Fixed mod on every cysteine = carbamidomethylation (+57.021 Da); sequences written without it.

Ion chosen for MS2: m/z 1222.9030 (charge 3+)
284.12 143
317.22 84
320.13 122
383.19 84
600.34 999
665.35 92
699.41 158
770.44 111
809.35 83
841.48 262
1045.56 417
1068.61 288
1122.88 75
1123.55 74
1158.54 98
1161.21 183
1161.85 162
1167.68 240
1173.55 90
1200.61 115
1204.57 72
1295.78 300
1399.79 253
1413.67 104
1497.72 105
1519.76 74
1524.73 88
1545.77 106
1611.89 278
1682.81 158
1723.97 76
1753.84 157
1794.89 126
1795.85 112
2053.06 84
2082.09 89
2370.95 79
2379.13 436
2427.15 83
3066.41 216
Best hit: SPDGSVEHTGDNTTGEGEGDDEAIKVNLAAVPADVAK with an M+1 precursor (moderate, 75%); else SPDGSVEHTGDN(deam)TTGEGEGDDEAIKVNLAAVPADVAK (very weak, 10%); else none of these (very weak, 15%)
A deamidated peptide is hard to tell from a heavier isotope of the unmodified one.
Source protein: General stress protein 16U (yceD8, A0ABY3Z8F8)
Protein positions: 68-104
Species: Streptomyces rimosus
Precursor neutral mass: 3665.687 Da (M+1 peak)
Explained peaks for the leading candidate: internal PAD (284.12); y3 (317.22); internal VPAD (383.19); y6 (600.34); y7 (699.41); y8 (770.44); b8 (809.35); y9 (841.48); y11 (1068.61); y34+++ (1122.88); y35+++ (1161.21); y12 (1167.68); y13 (1295.78); y30++ (1497.72); y17 (1723.97); y21 (2082.09); b24 (2370.95); b31 (3066.41)

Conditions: Sampled organism(s): Streptomyces rimosus subsp. rimosus. Sample conditions: material: cells. Digested with trypsin. Spectra were acquired on Q Exactive HF. Multiply charged fragments may be listed at their singly charged m/z, since the data were charge-deconvoluted.